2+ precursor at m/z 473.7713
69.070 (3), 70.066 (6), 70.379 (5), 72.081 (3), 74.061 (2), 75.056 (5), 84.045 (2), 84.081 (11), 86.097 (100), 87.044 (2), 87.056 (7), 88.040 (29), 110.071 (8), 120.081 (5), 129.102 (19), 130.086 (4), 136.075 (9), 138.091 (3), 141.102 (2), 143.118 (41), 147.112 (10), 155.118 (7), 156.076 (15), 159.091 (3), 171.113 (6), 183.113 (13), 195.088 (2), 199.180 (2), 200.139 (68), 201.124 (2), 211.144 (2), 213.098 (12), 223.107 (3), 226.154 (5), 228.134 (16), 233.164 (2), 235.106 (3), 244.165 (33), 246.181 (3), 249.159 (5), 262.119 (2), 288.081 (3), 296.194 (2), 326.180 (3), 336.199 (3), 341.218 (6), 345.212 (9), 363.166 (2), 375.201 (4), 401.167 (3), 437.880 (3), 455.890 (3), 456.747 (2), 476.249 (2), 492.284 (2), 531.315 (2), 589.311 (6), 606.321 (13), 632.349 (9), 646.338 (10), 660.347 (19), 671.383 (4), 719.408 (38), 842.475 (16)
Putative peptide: NLLNFTPK
Est. probability: 99%
Theoretical neutral mass: 945.5284 Da
Error: -0.3 ppm
Share of listed intensity explained: 57%
Bonds covered: 6 of 7
Order not shown by the fragments: N1-L2
Labelled peaks:
mz,ion
70.066,immonium P
74.061,immonium T
84.081,immonium K-NH3
86.097,immonium L/I
87.056,a1
120.081,immonium F
129.102,y1-H2O
130.086,y1-NH3
147.112,y1
200.139,a2
226.154,y2-H2O
228.134,b2
244.165,y2
262.119,NF internal
341.218,b3
345.212,y3
363.166,NFT internal
375.201,LNF internal
476.249,LNFT internal
492.284,y4
606.321,y5
719.408,y6

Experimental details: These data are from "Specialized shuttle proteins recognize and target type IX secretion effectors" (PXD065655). Sample origin: Flavobacterium johnsoniae. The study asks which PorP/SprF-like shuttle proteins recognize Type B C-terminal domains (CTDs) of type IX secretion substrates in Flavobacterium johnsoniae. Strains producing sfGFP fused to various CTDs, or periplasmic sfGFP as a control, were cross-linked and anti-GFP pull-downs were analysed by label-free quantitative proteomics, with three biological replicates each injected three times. Sample details: strain: CJ1827 (streptomycin-resistant derivative of ATCC 17061); material: cell lysate; medium: Casitone Yeast Extract (CYE); extract: anti-GFP co-immunoprecipitation after DSSO cross-linking. The protease here was trypsin. Spectrometer: Q Exactive Plus. Peaks come from MaxQuant's processed lists, in which most multiply charged fragments are given as 1+.